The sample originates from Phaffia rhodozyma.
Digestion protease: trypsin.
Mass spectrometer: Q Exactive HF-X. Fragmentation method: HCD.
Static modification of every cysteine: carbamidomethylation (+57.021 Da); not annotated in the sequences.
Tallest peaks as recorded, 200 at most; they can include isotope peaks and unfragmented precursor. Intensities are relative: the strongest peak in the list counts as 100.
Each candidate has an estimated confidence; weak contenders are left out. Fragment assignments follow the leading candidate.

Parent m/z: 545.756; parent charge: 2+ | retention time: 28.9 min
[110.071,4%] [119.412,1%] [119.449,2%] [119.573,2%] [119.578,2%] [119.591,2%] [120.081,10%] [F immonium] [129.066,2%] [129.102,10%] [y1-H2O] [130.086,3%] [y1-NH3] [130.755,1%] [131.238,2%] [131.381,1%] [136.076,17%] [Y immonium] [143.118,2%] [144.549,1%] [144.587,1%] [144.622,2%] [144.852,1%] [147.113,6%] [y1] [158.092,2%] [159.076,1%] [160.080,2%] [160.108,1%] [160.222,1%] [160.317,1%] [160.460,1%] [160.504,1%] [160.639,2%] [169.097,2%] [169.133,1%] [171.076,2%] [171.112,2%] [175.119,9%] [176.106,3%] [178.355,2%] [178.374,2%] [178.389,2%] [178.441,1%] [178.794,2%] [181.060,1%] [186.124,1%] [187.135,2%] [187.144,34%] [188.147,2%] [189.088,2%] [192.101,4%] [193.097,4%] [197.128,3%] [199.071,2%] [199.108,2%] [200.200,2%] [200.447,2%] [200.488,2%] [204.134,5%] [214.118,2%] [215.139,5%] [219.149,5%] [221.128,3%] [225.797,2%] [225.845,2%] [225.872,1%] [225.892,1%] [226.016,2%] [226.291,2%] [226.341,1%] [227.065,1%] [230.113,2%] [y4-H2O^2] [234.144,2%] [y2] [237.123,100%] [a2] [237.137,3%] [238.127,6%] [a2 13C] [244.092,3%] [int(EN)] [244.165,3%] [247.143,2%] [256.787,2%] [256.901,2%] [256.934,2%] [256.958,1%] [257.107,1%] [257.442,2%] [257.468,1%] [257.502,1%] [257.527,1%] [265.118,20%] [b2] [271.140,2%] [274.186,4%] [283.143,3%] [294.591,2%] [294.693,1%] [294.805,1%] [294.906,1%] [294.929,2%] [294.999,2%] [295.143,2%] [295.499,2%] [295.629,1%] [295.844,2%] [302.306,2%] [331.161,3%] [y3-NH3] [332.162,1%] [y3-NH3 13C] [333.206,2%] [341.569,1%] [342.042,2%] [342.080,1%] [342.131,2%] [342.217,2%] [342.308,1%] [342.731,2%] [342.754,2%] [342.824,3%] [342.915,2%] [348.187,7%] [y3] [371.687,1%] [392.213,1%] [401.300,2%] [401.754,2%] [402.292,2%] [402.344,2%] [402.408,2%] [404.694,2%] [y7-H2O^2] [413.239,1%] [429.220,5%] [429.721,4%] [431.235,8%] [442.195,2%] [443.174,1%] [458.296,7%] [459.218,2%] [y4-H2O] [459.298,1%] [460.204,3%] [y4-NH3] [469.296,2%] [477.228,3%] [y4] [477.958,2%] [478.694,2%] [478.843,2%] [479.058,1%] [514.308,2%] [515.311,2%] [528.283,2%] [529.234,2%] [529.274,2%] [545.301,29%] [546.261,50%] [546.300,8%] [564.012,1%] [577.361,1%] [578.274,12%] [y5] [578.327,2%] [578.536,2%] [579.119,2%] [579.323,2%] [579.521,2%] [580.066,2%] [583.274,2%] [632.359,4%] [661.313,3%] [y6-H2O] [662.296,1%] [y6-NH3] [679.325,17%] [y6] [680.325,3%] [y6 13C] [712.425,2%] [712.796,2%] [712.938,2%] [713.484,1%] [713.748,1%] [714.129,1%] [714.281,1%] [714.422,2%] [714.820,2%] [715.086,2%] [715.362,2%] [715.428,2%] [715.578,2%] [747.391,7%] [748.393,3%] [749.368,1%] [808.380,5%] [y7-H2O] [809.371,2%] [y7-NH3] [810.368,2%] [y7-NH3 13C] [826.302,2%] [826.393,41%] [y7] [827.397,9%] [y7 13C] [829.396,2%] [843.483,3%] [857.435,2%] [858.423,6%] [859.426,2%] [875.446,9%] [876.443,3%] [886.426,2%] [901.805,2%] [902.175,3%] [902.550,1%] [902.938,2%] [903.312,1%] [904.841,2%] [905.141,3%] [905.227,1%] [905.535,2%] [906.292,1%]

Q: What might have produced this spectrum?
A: TYFTTENSK (prob. 99%)

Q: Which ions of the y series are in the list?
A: y1, y2, y3, y4, y5, y6 and y7.

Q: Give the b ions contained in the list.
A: b2.